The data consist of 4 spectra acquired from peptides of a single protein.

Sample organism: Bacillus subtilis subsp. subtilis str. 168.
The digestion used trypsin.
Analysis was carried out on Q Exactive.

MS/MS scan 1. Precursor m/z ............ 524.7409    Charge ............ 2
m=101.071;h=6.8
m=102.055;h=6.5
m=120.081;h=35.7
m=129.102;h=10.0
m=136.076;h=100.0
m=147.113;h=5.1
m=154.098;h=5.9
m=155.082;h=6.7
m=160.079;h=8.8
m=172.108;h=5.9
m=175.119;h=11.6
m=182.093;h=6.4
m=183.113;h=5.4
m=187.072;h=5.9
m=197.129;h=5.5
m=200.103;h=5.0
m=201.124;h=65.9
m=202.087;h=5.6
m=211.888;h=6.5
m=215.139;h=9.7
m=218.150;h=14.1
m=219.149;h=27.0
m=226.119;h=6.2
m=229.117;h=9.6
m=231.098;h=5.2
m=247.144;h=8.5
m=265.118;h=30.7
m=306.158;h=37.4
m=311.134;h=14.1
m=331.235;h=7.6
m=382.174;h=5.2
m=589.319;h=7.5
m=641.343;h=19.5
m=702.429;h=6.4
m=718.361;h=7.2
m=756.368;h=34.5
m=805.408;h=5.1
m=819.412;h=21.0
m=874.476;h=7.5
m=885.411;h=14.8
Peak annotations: 175.119 (y1), 641.343 (y5), 756.368 (y6), 885.411 (y7), 265.118 (a2), 219.149 (int(FV-CO)), 247.144 (int(FV)), 102.055 (E immonium), 120.081 (F immonium), 136.076 (Y immonium)
Leading candidate: YEDGYFVR
Est. probability: 98%

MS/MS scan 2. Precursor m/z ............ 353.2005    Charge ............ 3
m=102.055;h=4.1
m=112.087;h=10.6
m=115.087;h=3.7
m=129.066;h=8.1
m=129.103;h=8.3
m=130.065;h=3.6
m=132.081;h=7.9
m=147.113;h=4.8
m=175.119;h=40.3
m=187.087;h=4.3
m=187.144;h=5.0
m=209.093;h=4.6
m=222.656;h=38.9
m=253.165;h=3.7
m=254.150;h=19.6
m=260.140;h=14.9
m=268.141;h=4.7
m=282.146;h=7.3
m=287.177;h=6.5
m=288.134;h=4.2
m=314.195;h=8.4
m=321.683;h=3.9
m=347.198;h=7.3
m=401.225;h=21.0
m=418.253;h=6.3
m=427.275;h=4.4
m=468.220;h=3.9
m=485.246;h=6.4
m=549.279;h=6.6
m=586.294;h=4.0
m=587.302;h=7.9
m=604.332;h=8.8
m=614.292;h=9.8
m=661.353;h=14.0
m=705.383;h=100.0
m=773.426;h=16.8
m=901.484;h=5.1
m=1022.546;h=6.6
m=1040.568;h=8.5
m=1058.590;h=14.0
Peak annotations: 175.119 (y1), 222.656 (y3²⁺), 287.177 (y4²⁺), 773.426 (y6), 485.246 (b4), 614.292 (b5), 314.195 (y2-NH3), 427.275 (y3-NH3), 268.141 (b2-NH3), 468.220 (b4-NH3), 586.294 (a5), 347.198 (p-H2O³⁺), 102.055 (E immonium), 112.087 (R-NH3 immonium)
Leading candidate: QRAEELRR
Est. probability: 99%

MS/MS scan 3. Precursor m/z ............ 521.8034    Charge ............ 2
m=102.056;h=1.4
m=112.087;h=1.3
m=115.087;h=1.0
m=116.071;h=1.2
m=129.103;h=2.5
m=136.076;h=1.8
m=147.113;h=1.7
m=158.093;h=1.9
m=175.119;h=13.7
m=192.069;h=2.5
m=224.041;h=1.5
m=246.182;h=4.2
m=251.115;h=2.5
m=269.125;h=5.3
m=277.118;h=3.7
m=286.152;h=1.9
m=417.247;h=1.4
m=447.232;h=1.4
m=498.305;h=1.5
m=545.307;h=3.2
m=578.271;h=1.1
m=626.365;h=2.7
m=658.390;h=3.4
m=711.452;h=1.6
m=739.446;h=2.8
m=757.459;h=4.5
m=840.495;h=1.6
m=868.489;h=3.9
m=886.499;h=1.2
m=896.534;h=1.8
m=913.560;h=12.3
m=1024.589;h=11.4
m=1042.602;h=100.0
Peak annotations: 175.119 (y1), 417.247 (y3), 545.307 (y4), 658.390 (y5), 757.459 (y6), 913.560 (y7), 286.152 (b2), 498.305 (b4), 626.365 (b5), 739.446 (b6), 868.489 (b7), 158.093 (y1-NH3), 896.534 (y7-NH3), 269.125 (b2-NH3), 102.056 (a1), 711.452 (a6), 840.495 (a7), 1042.602 (p), 112.087 (R-NH3 immonium)
Leading candidate: ERVIQLER
Est. probability: 99%

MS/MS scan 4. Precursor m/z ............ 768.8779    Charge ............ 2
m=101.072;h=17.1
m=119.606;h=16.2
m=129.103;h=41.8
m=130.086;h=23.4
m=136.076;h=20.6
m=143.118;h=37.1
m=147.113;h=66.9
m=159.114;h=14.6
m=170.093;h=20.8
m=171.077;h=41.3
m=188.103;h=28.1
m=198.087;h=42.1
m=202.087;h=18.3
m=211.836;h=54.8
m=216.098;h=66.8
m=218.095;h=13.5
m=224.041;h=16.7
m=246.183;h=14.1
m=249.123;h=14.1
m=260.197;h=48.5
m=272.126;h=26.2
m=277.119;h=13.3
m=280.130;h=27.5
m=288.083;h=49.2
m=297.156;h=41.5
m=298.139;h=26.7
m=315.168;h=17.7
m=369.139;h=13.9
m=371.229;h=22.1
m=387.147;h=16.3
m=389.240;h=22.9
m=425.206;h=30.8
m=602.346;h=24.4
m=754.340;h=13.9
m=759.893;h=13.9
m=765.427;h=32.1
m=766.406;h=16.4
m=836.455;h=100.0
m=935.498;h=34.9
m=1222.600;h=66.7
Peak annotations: 147.113 (y1), 260.197 (y2), 389.240 (y3), 602.346 (y5), 765.427 (y6), 836.455 (y7), 1222.600 (y11), 216.098 (b2), 315.168 (b3), 129.103 (y1-H2O), 130.086 (y1-NH3), 371.229 (y3-H2O), 198.087 (b2-H2O), 297.156 (b3-H2O), 298.139 (b3-NH3), 754.340 (b8-H2O), 101.072 (a1), 188.103 (a2), 272.126 (int(VGD)), 288.083 (int(GDD)), 136.076 (Y immonium)
Leading candidate: QSVGDDVAYNVELK
Est. probability: 99%

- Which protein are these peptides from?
  DNA ligase (ligA, O31498).

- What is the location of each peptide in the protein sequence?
  QRAEELRR (8-15), QSVGDDVAYNVELK (102-115), YEDGYFVR (125-132), ERVIQLER (475-482).

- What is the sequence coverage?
  38/668 residues (6%).